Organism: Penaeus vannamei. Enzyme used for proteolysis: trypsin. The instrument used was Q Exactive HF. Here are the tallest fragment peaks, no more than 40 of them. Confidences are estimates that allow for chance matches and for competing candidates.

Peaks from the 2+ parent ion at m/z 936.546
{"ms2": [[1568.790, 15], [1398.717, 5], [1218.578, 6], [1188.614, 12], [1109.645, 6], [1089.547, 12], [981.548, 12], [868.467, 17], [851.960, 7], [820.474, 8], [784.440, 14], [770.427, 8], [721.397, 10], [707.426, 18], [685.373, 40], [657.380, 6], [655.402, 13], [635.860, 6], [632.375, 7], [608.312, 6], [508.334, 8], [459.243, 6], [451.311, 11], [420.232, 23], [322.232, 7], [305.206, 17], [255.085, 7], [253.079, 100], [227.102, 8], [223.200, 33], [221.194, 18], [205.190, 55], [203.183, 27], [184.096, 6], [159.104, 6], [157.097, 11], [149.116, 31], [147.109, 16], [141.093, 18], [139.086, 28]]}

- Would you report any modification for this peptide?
  Yes, list an iTRAQ 8-plex tag on the N-terminus and an iTRAQ 8-plex tag on K7.

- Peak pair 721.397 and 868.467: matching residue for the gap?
  Between the peaks lies a gap of 147.070, matching phenylalanine (F), for which the residue mass is 147.068.

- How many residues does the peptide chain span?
  Number of residues: 11.

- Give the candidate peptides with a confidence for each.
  {"[+304.2054]-DSTLFIK[+304.2054]PELT": "99%"}

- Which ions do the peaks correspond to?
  {"420.232": "b1", "459.243": "y4", "608.312": "b3", "707.426": "b7²⁺", "721.397": "b4", "820.474": "b9²⁺", "868.467": "b5", "981.548": "b6"}

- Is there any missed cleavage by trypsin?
  No missed cleavages.

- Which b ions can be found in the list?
  b1, b3, b4, b5, b6, b7 and b9.